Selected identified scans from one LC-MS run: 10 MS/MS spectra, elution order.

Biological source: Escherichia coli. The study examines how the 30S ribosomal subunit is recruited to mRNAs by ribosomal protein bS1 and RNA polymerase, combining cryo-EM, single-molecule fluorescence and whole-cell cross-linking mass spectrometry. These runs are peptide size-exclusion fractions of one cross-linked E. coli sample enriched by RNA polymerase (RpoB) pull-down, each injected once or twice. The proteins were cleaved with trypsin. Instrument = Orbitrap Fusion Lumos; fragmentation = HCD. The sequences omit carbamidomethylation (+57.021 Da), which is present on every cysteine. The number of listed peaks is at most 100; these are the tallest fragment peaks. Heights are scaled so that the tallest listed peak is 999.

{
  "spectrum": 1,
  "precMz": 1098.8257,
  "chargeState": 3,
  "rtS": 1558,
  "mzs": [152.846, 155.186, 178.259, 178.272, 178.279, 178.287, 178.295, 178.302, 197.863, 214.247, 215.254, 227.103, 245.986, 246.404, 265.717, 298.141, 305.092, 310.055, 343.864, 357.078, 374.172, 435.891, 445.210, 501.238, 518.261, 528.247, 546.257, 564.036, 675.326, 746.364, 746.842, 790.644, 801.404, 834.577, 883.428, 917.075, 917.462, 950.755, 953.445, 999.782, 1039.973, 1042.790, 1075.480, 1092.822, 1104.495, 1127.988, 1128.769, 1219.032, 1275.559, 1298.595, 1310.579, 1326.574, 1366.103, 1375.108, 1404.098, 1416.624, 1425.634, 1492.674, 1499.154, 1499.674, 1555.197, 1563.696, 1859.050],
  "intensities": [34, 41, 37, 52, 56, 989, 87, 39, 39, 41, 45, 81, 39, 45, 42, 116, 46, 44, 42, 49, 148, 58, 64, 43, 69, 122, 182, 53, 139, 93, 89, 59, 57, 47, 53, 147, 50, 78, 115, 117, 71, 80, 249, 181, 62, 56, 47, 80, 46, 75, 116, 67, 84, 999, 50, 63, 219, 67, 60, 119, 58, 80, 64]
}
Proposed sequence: APEFTPSQTEEGDLHYGHGEAGTHAPGMSQR
Probability correct: 0.90
Next best: n/a
Theoretical neutral mass: 3293.4432 Da; From protein: Hydrogenase maturation factor HypB (hypB, P0AAN3); Taxon: Escherichia coli
Annotated peaks: 1375.108 is y26++, 1425.634 is y27++, 546.257 is b5, 1092.822 is parent-H2O+++, 374.172 is int(PEF), 675.326 is y6, 528.247 is b5-H2O, 999.782 is y28+++, 298.141 is b3, 1310.579 is b25++, 953.445 is y18++, 746.364 is y7, 746.842 is y15++, 1366.103 is y26-H2O++, 227.103 is int(PE), 1042.790 is y29+++, 1219.032 is y23++, 1563.696 is y29++, 1298.595 is y13, 518.261 is a5, 1492.674 is y15, 1326.574 is y25++, 445.210 is b4, 1416.624 is y27-H2O++, 1499.154 is y28++, 883.428 is y8

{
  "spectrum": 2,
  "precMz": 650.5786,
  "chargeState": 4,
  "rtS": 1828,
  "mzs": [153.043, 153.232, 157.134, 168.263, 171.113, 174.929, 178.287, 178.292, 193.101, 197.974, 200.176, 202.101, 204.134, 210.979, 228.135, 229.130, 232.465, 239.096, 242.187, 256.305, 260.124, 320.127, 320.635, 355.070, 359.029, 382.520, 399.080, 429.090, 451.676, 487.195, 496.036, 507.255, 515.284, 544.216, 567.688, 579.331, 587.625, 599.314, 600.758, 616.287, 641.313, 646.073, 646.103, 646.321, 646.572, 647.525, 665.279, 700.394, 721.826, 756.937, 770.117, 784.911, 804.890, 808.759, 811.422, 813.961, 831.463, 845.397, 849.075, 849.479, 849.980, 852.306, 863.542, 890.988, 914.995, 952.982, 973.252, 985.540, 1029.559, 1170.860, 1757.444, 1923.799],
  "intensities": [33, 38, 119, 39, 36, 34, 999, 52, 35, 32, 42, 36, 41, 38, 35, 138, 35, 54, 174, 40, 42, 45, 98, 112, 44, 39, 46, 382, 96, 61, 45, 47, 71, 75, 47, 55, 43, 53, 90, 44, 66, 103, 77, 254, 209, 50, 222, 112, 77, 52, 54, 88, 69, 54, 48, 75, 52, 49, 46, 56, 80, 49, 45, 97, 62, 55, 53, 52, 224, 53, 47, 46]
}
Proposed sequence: CREHGMMANIEIKPTTGTGPLTGK
Probability correct: 0.90
Next best: n/a
Theoretical neutral mass: 2598.2716 Da; From protein: Glycerophosphodiester phosphodiesterase, cytoplasmic (ugpQ, P10908); Taxon: Escherichia coli
Annotated peaks: 646.321 is parent-NH3++++, 1029.559 is y11, 665.279 is b11++, 646.572 is parent-NH3++++ M+1, 700.394 is y14++, 646.073 is parent-H2O++++, 320.635 is b5++, 451.676 is b7++, 600.758 is b10++, 849.980 is y17++ M+1, 721.826 is b12++, 544.216 is b9++, 813.961 is y16++, 515.284 is y11++, 914.995 is y18++, 487.195 is b8++, 849.479 is y17++, 579.331 is y12++, 831.463 is y9, 756.937 is y15++, 260.124 is int(TTG), 204.134 is y2

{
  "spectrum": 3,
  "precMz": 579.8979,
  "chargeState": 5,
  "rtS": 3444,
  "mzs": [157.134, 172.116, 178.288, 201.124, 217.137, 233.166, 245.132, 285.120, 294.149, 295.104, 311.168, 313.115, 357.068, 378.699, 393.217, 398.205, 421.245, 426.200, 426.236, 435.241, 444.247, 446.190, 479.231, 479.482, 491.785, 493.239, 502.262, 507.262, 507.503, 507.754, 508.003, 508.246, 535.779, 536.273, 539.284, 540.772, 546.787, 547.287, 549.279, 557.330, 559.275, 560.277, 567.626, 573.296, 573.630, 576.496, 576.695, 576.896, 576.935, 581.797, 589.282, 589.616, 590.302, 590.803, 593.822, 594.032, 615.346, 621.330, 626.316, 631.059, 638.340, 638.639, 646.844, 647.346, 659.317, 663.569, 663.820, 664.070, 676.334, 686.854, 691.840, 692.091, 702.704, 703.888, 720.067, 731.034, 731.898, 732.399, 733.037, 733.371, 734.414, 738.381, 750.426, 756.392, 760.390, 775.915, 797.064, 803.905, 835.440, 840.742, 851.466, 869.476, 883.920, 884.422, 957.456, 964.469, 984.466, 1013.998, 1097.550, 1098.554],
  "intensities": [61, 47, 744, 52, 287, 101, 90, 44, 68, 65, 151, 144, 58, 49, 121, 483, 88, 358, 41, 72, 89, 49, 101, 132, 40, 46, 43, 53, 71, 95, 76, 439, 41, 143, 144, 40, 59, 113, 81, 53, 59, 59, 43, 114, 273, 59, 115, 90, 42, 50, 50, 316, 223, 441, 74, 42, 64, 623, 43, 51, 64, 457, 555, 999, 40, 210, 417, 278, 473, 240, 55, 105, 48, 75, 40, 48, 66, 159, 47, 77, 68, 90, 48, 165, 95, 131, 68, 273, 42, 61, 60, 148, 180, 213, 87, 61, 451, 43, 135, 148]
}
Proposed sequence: EKLAEQGIIFCSFGEAIHDHPELVR
Probability correct: 0.90
Next best: n/a
Theoretical neutral mass: 2894.4385 Da; From protein: Iron-sulfur cluster assembly protein SufB (sufB, P77522); Taxon: Escherichia coli
Annotated peaks: 676.334 is y17+++, 638.639 is y16+++, 589.616 is y15+++, 803.905 is y14++, 686.854 is y12++, 884.422 is y15++ M+1, 883.920 is y15++, 756.392 is b7, 869.476 is b8, 536.273 is y14+++, 576.695 is parent-NH3^5 M+1, 760.390 is y13++, 738.381 is b7-H2O, 576.896 is parent-NH3^5 M+2, 957.456 is y16++, 733.371 is y19+++ M+1, 593.822 is y10++, 435.241 is b8++, 851.466 is b8-H2O, 576.496 is parent-NH3^5, 507.262 is y13+++, 378.699 is b7++, 750.426 is y6, 733.037 is y19+++, 1013.998 is y17++, 426.236 is b8-H2O++, 491.785 is b9++

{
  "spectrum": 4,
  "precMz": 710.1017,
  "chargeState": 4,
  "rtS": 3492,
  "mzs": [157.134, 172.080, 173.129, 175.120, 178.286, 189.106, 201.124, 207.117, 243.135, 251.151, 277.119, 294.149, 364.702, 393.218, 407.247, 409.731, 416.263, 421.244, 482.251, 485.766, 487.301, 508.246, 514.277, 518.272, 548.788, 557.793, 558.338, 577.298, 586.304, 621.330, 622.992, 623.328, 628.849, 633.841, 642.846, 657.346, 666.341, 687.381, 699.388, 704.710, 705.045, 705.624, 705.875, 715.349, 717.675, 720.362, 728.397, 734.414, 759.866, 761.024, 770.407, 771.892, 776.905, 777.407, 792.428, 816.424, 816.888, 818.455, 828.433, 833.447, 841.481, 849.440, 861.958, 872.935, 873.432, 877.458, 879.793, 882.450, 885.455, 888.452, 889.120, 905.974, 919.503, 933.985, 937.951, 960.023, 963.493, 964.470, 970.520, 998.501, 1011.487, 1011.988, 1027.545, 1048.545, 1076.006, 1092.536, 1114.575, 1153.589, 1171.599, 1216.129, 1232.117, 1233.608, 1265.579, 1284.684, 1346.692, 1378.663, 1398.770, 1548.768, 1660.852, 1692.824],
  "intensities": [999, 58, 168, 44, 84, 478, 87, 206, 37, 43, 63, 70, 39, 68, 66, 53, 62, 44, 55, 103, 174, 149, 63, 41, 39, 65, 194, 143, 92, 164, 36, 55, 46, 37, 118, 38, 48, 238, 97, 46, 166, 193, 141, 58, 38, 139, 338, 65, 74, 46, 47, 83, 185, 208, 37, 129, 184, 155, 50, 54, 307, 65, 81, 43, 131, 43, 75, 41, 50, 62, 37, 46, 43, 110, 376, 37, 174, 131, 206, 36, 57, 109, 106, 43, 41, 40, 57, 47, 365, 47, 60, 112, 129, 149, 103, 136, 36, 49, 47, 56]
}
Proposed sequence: IHELEGLMMQHAQNLEFEEAAQIR
Probability correct: 0.99
Next best: n/a
Theoretical neutral mass: 2836.3636 Da; From protein: UvrABC system protein B (uvrB, P0A8F9); Taxon: Escherichia coli
Annotated peaks: 937.951 is b16++, 687.381 is y6, 558.338 is y5, 816.888 is b14++, 963.493 is y8, 487.301 is y4, 873.432 is b15++, 816.424 is y7, 1011.988 is b17++ M+1, 759.866 is b13++, 416.263 is y3, 1011.487 is b17++, 482.251 is y8++, 175.120 is y1, 251.151 is b2, 1076.006 is b18++, 1092.536 is y9, 717.675 is b18+++, 792.428 is b7

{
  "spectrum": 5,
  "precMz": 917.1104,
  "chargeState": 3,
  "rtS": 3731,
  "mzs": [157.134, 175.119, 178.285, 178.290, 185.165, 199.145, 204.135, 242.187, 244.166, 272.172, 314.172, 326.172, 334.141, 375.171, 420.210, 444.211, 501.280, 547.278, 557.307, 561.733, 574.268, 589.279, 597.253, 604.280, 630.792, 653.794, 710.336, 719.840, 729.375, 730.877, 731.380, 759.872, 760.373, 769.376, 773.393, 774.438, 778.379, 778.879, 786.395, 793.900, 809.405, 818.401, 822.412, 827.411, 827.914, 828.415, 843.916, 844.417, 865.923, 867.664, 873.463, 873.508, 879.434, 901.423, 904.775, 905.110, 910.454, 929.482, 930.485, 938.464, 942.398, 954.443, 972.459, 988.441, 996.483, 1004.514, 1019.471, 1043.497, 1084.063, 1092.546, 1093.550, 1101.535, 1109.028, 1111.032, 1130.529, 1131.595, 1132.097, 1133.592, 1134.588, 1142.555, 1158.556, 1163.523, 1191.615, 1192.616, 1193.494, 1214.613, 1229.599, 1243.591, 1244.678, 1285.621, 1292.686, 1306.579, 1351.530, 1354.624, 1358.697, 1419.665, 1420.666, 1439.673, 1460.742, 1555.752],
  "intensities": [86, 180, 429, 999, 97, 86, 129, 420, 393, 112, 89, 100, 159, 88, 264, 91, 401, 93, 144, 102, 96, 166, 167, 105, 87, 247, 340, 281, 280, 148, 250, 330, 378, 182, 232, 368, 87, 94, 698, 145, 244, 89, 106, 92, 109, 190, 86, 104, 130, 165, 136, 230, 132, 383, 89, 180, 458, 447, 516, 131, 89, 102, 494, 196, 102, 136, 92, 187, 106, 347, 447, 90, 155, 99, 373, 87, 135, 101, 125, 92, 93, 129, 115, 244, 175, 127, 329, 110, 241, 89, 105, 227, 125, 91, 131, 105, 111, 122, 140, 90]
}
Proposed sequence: ATGMNVNAM(ox)LSGPMGGDQQVGALISEGK
Probability correct: 0.85
Next best: ATGM(ox)NVNAMLSGPMGGDQQVGALISEGK 0.05
Theoretical neutral mass: 2748.2881 Da; From protein: Methylglyoxal synthase (mgsA, P0A732); Taxon: Escherichia coli
Annotated peaks under the best match: 774.438 is y8, 420.210 is y4, 873.508 is y9, 793.900 is y16++, 1358.697 is y14, 865.923 is y18++, 1163.523 is b12, 204.135 is y2, 822.412 is y17++, 574.268 is b6, 1019.471 is b10

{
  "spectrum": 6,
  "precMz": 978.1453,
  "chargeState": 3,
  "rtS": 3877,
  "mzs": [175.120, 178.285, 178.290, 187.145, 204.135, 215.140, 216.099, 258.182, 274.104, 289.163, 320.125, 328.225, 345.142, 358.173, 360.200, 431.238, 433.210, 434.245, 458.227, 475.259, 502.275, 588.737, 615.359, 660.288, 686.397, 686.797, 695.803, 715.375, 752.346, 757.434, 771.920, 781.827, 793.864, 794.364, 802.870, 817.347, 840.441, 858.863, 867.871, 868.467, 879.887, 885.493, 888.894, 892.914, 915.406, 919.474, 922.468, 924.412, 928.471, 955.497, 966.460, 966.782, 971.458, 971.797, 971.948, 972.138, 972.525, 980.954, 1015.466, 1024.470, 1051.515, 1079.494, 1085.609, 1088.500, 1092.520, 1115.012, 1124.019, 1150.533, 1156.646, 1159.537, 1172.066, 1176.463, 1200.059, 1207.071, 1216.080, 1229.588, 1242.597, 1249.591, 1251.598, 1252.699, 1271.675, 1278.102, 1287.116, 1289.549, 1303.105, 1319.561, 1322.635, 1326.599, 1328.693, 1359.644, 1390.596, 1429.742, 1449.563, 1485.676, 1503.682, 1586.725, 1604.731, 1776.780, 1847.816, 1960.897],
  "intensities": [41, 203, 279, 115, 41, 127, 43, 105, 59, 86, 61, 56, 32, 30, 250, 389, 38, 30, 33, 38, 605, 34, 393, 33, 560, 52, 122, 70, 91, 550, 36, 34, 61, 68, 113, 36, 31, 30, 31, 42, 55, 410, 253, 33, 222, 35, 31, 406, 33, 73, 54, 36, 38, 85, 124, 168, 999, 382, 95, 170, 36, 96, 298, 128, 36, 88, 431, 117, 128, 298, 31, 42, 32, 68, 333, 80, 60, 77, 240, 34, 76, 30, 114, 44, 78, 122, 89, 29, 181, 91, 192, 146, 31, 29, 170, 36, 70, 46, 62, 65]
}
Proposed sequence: TLLM(ox)DEQDHGYALTGDALSQAAIAAANR
Probability correct: 0.99
Next best: n/a
Theoretical neutral mass: 2931.4032 Da; From protein: Cytidine deaminase (cdd, Q8X648); Taxon: Escherichia coli
Annotated peaks: 972.525 is y10, 502.275 is y5, 686.397 is y7, 757.434 is y8, 1124.019 is b21++, 885.493 is y9, 924.412 is b17++, 615.359 is y6, 431.238 is y4, 980.954 is b18++, 1216.080 is b23++, 1159.537 is b22++, 1085.609 is y11, 888.894 is b16++, 360.200 is y3, 1251.598 is b24++, 915.406 is b17-H2O++, 1390.596 is b12, 1328.693 is y14, 1024.470 is b19++, 1503.682 is b13, 972.138 is parent-H2O+++, 1429.742 is y15, 1088.500 is b20++, 1156.646 is y12, 215.140 is b2, 971.948 is b18-H2O++, 695.803 is b12++, 1319.561 is b11, 1150.533 is b22-H2O++, 187.145 is a2, 1287.116 is b25++, 802.870 is b14++, 1079.494 is b20-H2O++, 1015.466 is b19-H2O++, 1359.644 is y26++, 752.346 is b13++, 1322.635 is b26++, 1115.012 is b21-H2O++, 289.163 is y2, 1229.588 is y24++, 1303.105 is y25++, 1271.675 is y13, 955.497 is y10-NH3, 715.375 is y15++, 1604.731 is b14, 794.364 is b14-H2O++ M+1, 1207.071 is b23-H2O++, 1960.897 is b18, 1847.816 is b17, 793.864 is b14-H2O++, 1242.597 is b24-H2O++, 274.104 is int(TGD), 328.225 is b3, 879.887 is b16-H2O++, 686.797 is b12-H2O++, 1776.780 is b16, 216.099 is int(SQ), 868.467 is y9-NH3, 175.120 is y1, 475.259 is b4, 1586.725 is b14-H2O, 771.920 is y16++, 660.288 is b11++, 345.142 is int(TGDA), 1172.066 is y23++, 1278.102 is b25-H2O++, 358.173 is int(SQAA), 1485.676 is b13-H2O, 1326.599 is b12-CH4SO

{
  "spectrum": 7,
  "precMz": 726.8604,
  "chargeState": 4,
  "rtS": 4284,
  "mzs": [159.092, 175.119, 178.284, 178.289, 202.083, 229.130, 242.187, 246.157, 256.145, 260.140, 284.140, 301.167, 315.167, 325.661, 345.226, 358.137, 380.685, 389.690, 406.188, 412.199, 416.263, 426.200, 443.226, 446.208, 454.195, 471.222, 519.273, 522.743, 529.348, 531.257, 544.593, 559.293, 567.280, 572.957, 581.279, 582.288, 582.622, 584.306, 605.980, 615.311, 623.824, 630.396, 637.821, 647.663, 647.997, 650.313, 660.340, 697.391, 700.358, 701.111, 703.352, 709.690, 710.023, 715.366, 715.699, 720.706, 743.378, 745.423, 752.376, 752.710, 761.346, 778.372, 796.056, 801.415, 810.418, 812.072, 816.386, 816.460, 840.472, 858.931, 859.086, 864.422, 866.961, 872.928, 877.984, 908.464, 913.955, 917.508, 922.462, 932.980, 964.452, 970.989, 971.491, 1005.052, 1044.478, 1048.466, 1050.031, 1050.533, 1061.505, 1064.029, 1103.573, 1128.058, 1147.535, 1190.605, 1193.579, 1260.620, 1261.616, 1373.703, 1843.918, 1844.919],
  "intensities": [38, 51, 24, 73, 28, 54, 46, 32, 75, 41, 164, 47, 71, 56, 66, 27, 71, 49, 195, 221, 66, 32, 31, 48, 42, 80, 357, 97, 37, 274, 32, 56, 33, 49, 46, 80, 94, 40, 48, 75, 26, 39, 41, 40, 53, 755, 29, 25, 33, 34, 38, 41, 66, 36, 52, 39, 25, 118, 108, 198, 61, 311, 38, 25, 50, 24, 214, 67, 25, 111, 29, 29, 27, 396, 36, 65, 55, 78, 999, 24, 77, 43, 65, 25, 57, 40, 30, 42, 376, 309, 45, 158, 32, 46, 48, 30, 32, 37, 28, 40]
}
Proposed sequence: AGDNIIISQMEHHANIVPWQMLCAR
Probability correct: 0.99
Next best: n/a
Theoretical neutral mass: 2903.3993 Da; From protein: Cysteine desulfurase (sufS, Q7ADI4); Taxon: Escherichia coli
Annotated peaks: 922.462 is b17++, 650.313 is y5, 872.928 is b16++, 1061.505 is y8, 519.273 is y4, 778.372 is y6, 1064.029 is b19++, 531.257 is y8++, 412.199 is int(PWQ), 816.386 is b15++, 752.710 is b20+++ M+1, 406.188 is y3, 284.140 is int(PW), 1128.058 is b20++, 752.376 is b20+++, 522.743 is y8-NH3++, 582.622 is b16+++ M+1, 471.222 is b5, 582.288 is b16+++, 964.452 is y7, 256.145 is int(PW-CO), 615.311 is b17+++, 710.023 is b19+++ M+1, 971.491 is b18++ M+1, 761.346 is y6-NH3, 1044.478 is y8-NH3, 325.661 is y5++, 913.955 is b17-NH3++, 229.130 is y2-NH3, 647.997 is b18+++ M+1, 175.119 is y1, 389.690 is y6++, 1193.579 is b21++, 970.989 is b18++, 454.195 is b5-NH3, 260.140 is y4++, 709.690 is b19+++, 647.663 is b18+++, 584.306 is b6, 1844.919 is b17 M+1, 159.092 is immonium W, 796.056 is b21+++, 567.280 is b6-NH3, 544.593 is b15+++, 246.157 is y2, 443.226 is a5, 864.422 is b16-NH3++, 1843.918 is b17, 358.137 is b4, 697.391 is b7, 812.072 is y20+++

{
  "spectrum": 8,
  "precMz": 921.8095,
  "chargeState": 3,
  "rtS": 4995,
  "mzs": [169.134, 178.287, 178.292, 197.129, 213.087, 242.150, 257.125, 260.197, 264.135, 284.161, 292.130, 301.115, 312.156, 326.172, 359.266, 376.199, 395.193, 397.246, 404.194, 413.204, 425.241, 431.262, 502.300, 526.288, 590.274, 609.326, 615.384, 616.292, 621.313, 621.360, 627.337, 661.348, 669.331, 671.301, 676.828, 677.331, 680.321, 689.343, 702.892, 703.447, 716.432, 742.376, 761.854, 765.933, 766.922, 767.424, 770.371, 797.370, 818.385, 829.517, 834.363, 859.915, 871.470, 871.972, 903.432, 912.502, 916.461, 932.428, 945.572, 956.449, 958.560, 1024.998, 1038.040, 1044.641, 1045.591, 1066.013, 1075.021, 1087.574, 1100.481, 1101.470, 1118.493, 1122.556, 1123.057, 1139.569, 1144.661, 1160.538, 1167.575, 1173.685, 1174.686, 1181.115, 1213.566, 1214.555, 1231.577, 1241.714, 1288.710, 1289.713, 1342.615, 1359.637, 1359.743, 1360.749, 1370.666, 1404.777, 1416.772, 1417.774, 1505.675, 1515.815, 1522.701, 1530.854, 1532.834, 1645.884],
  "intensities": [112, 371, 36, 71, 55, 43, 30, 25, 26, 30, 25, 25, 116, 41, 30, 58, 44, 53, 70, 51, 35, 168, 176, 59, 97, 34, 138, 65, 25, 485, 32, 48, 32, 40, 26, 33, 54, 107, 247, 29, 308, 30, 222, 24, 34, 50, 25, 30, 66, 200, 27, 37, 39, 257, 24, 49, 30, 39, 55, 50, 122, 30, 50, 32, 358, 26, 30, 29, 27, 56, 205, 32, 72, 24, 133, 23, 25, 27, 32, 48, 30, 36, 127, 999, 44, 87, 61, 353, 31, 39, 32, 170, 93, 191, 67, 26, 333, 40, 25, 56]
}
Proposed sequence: GAAGFWVENGEIQYPVSEITIAGNLK
Probability correct: 0.99
Next best: n/a
Theoretical neutral mass: 2762.3915 Da; From protein: Metalloprotease PmbA (pmbA, P0AFK1); Taxon: Escherichia coli
Annotated peaks: 1241.714 is y12, 621.360 is y12++, 1045.591 is y10, 1359.637 is b13, 1522.701 is b14, 716.432 is y7, 702.892 is y13++, 1118.493 is b11, 829.517 is y8, 502.300 is y5, 1404.777 is y13, 431.262 is y4, 615.384 is y6, 1144.661 is y11, 1231.577 is b12, 958.560 is y9, 169.134 is int(PV-CO), 689.343 is b7, 590.274 is b6, 197.129 is int(PV), 404.194 is b5, 1505.675 is b14-NH3, 818.385 is b8, 1342.615 is b13-NH3, 526.288 is int(PVSEI), 376.199 is a5, 1101.470 is b11-NH3, 413.204 is int(PVSE), 1038.040 is y19++, 767.424 is y14++ M+1, 661.348 is a7, 242.150 is int(IQ), 932.428 is b9, 1214.555 is b12-NH3, 766.922 is y14++, 627.337 is int(PVSEIT), 1213.566 is b12-H2O, 284.161 is int(PVS), 257.125 is b4, 1087.574 is y20++, 1100.481 is b11-H2O, 264.135 is int(QY-CO), 1515.815 is y14-NH3, 260.197 is y2, 292.130 is int(QY), 301.115 is int(ENG), 1532.834 is y14

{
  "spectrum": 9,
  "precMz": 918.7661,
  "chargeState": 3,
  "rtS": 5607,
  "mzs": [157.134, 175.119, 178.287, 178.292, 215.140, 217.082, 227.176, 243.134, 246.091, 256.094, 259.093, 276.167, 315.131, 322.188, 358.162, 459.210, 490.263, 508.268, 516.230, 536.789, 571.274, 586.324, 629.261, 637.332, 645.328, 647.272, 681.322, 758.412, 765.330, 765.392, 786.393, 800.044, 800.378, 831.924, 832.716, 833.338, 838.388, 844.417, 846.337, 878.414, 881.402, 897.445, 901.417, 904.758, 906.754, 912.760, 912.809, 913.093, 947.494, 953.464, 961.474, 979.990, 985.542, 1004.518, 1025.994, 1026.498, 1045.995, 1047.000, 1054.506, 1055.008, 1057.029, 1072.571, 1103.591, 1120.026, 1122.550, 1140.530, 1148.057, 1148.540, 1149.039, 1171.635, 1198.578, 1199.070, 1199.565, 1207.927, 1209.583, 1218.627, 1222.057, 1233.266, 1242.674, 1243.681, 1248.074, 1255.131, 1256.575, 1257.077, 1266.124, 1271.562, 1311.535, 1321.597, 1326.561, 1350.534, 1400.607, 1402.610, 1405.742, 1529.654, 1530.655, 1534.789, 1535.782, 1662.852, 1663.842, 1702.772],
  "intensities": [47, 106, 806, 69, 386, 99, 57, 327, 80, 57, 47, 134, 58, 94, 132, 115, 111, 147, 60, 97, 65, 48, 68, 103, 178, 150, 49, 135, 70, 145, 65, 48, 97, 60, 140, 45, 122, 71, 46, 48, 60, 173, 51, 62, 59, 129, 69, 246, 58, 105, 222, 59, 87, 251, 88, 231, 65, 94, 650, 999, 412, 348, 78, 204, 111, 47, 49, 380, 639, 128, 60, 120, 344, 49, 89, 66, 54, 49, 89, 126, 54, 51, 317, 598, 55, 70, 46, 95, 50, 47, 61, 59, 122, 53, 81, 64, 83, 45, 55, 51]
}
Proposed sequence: LEDTGMGEQMQEYAVSQVLHWFR
Probability correct: 0.99
Next best: n/a
Theoretical neutral mass: 2753.2578 Da; From protein: Glyoxylate/hydroxypyruvate reductase A (ghrA, Q8X9K1); Taxon: Escherichia coli
Annotated peaks: 1055.008 is y17++ M+1, 1054.506 is y17++, 1149.039 is y19++ M+1, 1257.077 is y21++ M+1, 215.140 is a2, 1148.540 is y19++, 1072.571 is y8, 243.134 is b2, 1256.575 is y21++, 913.093 is parent-NH3+++, 961.474 is y15++, 1120.026 is y18++, 645.328 is y4, 897.445 is y14++, 647.272 is b6, 508.268 is y3, 758.412 is y5, 358.162 is b3, 912.760 is parent-H2O+++, 1171.635 is y9, 1243.681 is y10 M+1, 1405.742 is y11, 1199.070 is y20++, 459.210 is b4, 175.119 is y1, 217.082 is int(DT), 536.789 is y8++, 322.188 is y2, 1242.674 is y10, 1025.994 is y16++, 985.542 is y7, 1535.782 is y12 M+1, 246.091 is int(GMG), 629.261 is b6-H2O, 1045.995 is y17-NH3++, 1534.789 is y12, 516.230 is b5, 831.924 is y13++, 315.131 is int(GEQ), 1663.842 is y13 M+1, 1248.074 is y21-NH3++, 586.324 is y9++, 1662.852 is y13, 833.338 is b8

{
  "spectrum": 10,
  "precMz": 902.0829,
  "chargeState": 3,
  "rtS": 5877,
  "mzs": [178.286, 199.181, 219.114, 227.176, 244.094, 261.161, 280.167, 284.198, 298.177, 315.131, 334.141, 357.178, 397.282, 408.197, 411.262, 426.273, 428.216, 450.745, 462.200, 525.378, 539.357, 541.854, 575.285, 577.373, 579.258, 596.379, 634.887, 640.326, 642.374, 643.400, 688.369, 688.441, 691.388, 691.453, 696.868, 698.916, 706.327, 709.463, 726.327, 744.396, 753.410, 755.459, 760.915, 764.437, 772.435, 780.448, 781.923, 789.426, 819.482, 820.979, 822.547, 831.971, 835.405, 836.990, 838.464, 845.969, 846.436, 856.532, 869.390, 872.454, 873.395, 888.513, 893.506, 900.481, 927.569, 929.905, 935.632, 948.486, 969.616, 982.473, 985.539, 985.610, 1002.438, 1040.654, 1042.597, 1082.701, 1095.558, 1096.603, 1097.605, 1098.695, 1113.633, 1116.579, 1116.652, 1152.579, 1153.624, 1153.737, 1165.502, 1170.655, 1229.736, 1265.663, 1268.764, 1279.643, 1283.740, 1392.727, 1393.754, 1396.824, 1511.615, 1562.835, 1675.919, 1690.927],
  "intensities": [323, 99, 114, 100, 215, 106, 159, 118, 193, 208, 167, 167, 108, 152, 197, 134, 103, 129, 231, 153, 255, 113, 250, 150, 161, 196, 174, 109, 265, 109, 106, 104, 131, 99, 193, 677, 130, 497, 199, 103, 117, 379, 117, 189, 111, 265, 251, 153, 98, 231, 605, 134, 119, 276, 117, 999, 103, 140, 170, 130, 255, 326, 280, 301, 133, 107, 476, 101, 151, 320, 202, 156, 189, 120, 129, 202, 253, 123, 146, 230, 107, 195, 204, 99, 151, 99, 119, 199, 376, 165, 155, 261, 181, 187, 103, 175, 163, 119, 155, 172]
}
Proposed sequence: LENTAFAVFSLGDSSYEFFCQSGK
Probability correct: 0.90
Next best: n/a
Theoretical neutral mass: 2703.2163 Da; From protein: Sulfite reductase [NADPH] flavoprotein alpha-component (cysJ, Q8X7U1); Taxon: Escherichia coli
Annotated peaks: 873.395 is y7, 726.327 is y6, 1002.438 is y8, 357.178 is b3, 1511.615 is y13, 579.258 is y5, 1165.502 is y9, 929.905 is y16++, 846.436 is b8